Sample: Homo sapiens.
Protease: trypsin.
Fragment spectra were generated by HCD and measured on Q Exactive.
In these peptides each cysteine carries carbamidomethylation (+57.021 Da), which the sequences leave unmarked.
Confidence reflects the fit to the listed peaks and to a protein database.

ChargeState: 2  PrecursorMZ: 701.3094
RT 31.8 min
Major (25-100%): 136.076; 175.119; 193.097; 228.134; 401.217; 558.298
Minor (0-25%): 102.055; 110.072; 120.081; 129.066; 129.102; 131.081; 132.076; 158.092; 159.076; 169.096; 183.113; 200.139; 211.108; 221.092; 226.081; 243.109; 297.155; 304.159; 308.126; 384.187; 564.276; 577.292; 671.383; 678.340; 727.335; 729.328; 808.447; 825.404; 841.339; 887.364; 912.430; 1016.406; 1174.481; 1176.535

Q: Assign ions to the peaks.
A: 175.119 -> y1 +R, 304.159 -> y2 +E, 401.217 -> y3 +P, 564.276 -> y4 +Y, 727.335 -> y5 +Y, 887.364 -> y6 +C, 1016.406 -> y7 +E, 1174.481 -> y9 +SA, 228.134 -> b2 +LN, 158.092 -> y1-NH3, 384.187 -> y3-NH3, 211.108 -> b2-NH3, 297.155 -> b3-H2O, 200.139 -> a2, 131.081 -> internal SA-CO, 159.076 -> internal SA, 102.055 -> imm(E), 136.076 -> imm(Y)

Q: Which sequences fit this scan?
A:
1) LNSAECYYPER 99%